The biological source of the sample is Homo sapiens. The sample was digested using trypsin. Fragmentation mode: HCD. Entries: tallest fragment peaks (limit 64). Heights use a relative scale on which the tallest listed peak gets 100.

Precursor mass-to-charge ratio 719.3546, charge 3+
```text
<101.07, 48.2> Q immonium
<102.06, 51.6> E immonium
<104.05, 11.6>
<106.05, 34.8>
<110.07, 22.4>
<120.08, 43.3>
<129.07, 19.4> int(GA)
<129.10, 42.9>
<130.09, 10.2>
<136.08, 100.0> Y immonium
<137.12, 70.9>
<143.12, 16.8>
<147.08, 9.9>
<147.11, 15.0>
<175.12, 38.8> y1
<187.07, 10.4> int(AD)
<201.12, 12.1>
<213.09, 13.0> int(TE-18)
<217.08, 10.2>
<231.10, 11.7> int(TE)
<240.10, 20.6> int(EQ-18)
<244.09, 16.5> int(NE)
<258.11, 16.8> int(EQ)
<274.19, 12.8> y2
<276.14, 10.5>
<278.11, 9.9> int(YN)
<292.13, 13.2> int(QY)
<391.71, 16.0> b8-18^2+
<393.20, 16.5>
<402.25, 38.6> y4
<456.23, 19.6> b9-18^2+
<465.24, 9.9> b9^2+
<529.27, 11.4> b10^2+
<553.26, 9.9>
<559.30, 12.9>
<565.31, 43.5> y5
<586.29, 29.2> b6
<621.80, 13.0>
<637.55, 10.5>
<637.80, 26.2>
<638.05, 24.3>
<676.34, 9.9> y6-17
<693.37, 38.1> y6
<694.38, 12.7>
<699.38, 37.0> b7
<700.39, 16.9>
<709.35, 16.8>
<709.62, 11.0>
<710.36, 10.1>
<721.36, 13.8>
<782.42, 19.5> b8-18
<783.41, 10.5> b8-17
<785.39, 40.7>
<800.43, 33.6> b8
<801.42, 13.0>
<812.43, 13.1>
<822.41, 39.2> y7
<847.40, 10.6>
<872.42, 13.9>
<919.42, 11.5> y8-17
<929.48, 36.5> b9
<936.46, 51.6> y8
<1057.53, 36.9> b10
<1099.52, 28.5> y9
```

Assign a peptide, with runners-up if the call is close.
SGRVADLTEQYNEQYGAVR
Match probability: 0.99